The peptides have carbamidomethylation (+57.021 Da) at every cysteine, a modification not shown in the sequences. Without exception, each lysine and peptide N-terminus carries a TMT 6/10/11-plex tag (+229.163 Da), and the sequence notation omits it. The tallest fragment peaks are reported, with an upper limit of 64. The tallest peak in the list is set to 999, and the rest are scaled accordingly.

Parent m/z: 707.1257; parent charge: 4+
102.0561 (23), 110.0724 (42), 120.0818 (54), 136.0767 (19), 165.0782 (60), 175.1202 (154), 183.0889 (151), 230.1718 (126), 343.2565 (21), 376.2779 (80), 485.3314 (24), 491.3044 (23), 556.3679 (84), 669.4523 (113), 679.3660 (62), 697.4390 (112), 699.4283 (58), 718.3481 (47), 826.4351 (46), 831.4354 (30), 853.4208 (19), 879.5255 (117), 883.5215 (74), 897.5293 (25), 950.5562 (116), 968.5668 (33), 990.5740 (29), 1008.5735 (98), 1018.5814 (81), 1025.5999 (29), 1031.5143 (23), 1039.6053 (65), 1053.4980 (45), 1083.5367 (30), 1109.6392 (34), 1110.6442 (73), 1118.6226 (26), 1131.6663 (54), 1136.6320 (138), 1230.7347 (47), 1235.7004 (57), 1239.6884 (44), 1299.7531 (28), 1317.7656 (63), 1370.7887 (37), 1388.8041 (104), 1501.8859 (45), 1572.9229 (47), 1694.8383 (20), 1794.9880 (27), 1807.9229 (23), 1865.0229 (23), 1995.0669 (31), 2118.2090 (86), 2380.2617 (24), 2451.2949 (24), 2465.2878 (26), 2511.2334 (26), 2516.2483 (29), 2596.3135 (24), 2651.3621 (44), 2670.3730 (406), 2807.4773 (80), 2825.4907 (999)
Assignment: MNKGELVSAIAAEAELSNAAAER, carrying a sodium ion in place of a proton (+21.982 Da) at an undetermined site - 0.90
From protein: DNA-binding protein HU family (hupB3, Q0K1U9) | Protein positions: 1-23 | Organism: Cupriavidus necator | Measured neutral mass: 2824.474 Da
Annotated peaks: 102.0561 = E immonium; 175.1202 = y(1); 230.1718 = intact tag; 718.3481 = y(7); 831.4354 = y(8); 1018.5814 = b(5); 1053.4980 = y(10); 1131.6663 = b(6); 1230.7347 = b(7); 1299.7531 = b(8)-H2O; 1317.7656 = b(8); 1370.7887 = b(9)-H2O; 1388.8041 = b(9); 1501.8859 = b(10); 1572.9229 = b(11); 1694.8383 = y(17); 1807.9229 = y(18); 1995.0669 = b(15); 2380.2617 = b(19); 2451.2949 = b(20); 2465.2878 = y(22); 2651.3621 = b(22); 2825.4907 = precursor

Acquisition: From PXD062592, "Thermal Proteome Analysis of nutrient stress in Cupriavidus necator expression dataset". Taxonomy: Cupriavidus necator H16. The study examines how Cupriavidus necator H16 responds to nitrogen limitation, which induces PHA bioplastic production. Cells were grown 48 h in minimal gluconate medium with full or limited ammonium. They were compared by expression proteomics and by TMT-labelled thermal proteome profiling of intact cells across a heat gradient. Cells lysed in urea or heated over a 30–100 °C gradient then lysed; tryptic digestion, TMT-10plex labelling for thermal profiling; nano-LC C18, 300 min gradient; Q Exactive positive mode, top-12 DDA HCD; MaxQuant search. Digestion enzyme: trypsin. The instrument in this experiment was Q Exactive. Charge deconvolution was applied to those fragments whose charge was readable.